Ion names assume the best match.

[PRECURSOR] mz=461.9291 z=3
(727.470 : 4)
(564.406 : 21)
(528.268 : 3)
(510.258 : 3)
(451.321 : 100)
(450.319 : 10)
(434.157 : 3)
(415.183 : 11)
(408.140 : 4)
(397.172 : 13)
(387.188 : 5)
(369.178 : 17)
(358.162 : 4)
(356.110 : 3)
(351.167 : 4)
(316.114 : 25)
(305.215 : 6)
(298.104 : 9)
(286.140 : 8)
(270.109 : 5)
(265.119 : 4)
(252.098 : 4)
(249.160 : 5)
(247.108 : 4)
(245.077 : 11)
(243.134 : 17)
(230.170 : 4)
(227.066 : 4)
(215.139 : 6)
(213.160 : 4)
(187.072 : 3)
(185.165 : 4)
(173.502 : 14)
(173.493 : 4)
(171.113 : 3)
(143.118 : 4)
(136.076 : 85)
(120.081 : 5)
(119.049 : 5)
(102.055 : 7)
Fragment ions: 451.321 -> y1 +K(tmtpro), 564.406 -> y2 +L, 727.470 -> y3 +Y, 245.077 -> b2 +ED, 316.114 -> b3 +A, 415.183 -> b4 +V, 528.268 -> b5 +L, 227.066 -> b2-H2O, 298.104 -> b3-H2O, 397.172 -> b4-H2O, 510.258 -> b5-H2O, 102.055 -> a1, 387.188 -> a4, 143.118 -> int. AV-CO, 171.113 -> int. AV, 185.165 -> int. VL-CO, 187.072 -> int. DA, 213.160 -> int. VL, 215.139 -> int. LE-CO, 243.134 -> int. LE, 286.140 -> int. DAV, 136.076 -> immonium Y, 305.215 -> tag ion
Call: EDAVLEYLK(tmtpro), 0.99
PTMs: a TMTpro tag on K9
Elemental formula: C57[13C]7H103N11[15N]2O20
Precursor error: +2.7 ppm
Intensity explained: 78%
Bonds covered: 7 of 8
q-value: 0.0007
Neutral mass: 1382.765 Da
Residues the ladder does not order: E1-D2

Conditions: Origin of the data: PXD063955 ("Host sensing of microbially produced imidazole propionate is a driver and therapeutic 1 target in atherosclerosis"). Sample from Mus musculus. The digestion used trypsin. Tandem mass spectra were obtained on Orbitrap Fusion by means of HCD fragmentation.